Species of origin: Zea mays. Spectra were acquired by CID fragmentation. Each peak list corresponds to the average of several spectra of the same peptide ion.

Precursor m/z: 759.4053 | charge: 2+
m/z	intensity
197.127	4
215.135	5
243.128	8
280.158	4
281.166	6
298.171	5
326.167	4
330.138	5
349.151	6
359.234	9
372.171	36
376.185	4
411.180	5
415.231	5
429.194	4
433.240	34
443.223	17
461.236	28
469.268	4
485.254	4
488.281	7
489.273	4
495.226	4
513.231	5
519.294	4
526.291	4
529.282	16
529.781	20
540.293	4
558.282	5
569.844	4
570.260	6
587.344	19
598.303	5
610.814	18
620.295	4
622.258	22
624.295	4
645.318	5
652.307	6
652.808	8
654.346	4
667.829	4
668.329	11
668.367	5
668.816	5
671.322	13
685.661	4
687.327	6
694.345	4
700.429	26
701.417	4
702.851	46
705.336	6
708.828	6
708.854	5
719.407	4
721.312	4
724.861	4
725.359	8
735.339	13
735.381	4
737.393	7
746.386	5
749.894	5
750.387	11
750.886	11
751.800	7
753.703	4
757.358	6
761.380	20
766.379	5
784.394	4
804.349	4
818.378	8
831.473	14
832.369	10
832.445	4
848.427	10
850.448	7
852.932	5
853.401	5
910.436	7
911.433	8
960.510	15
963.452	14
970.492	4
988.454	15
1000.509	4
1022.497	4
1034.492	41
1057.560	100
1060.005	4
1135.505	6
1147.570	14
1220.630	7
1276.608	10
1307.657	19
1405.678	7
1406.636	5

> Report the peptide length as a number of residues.
It has 13 residues.

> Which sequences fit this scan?
LPSYPEMIVEAIR
Match probability: 0.99

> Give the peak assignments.
280.158: b3-H2O; 298.171: b3; 359.234: y3; 433.240: a4; 443.223: b4-H2O; 461.236: b4; 488.281: y4; 529.282: y9^2; 529.781: y9^2 13C; 540.293: b5-H2O; 558.282: b5; 587.344: y5; 610.814: y10^2; 645.318: y11-H2O^2; 654.346: y11^2; 687.327: b6; 694.345: y12-NH3^2; 700.429: y6; 702.851: y12^2; 750.387: prec-H2O^2; 750.886: prec-NH3^2; 818.378: b7; 831.473: y7; 960.510: y8; 1057.560: y9; 1220.630: y10; 1307.657: y11

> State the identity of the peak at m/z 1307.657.
The signal at m/z 1307.657 is annotated y11: the last 11 residues (SYPEMIVEAIR), charge 1+.

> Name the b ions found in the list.
b3, b4, b5, b6 and b7.

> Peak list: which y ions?
y3, y4, y5, y6, y7, y8, y9, y10, y11 and y12.